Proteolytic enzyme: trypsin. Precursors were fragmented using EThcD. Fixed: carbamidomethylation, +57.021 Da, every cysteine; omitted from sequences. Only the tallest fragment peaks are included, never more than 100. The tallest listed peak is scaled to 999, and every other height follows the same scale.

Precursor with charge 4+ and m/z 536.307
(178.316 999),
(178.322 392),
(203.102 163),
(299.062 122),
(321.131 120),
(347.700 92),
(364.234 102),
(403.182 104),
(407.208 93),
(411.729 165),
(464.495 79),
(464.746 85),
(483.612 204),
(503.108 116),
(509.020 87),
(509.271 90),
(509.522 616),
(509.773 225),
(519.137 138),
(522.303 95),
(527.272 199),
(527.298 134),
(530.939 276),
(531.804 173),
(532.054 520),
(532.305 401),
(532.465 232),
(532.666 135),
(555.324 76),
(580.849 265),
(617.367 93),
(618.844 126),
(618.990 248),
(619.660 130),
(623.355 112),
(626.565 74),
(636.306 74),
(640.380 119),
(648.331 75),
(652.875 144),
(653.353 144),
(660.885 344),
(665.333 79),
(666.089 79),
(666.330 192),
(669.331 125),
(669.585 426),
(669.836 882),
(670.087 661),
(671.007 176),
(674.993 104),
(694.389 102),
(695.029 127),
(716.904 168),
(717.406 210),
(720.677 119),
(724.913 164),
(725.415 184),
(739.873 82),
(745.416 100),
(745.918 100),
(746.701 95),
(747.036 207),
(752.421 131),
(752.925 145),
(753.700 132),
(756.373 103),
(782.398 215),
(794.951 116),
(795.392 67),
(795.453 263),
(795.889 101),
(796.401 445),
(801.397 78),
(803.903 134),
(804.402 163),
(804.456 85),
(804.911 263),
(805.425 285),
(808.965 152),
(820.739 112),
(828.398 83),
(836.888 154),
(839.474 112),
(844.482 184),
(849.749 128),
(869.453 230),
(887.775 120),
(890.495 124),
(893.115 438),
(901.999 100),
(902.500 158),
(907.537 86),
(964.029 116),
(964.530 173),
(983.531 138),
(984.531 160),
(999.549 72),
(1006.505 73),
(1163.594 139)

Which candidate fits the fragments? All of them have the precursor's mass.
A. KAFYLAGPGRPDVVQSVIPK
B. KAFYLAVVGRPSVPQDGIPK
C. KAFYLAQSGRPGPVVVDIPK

C (KAFYLAQSGRPGPVVVDIPK).

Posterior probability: 99%
What each peak is:
- prec-NH3++++, 532.05
- prec-NH3++++ isotope, 532.31
- y13++, 660.89
- b7-NH3, 805.43
- z11++, 580.85
- z14++ isotope, 717.41
- y14+++, 483.61
- y14++ isotope, 725.42
- c16++, 844.48
- z18++ isotope, 964.53
- prec-H2O++++, 531.80
- z14++, 716.90
- b7++, 411.73
- y14++, 724.91
- c9 isotope, 984.53
- c17++ isotope, 902.50
- z16++, 808.97
- z15++ isotope, 752.93
- z13++, 652.88
- c9, 983.53
- c4, 527.30
- z15++, 752.42
- c11++, 618.84
- z17++, 890.50
- c5, 640.38
- z18++, 964.03
- c15++, 794.95
- c7, 839.47
- b5, 623.36
- b6, 694.39
- c3, 364.23
- c17++, 902.00
- c14++ isotope, 745.92
- c14++, 745.42
- y12++, 617.37
- b6++, 347.70
- z9, 907.54
- z5, 555.32
- z19++, 999.55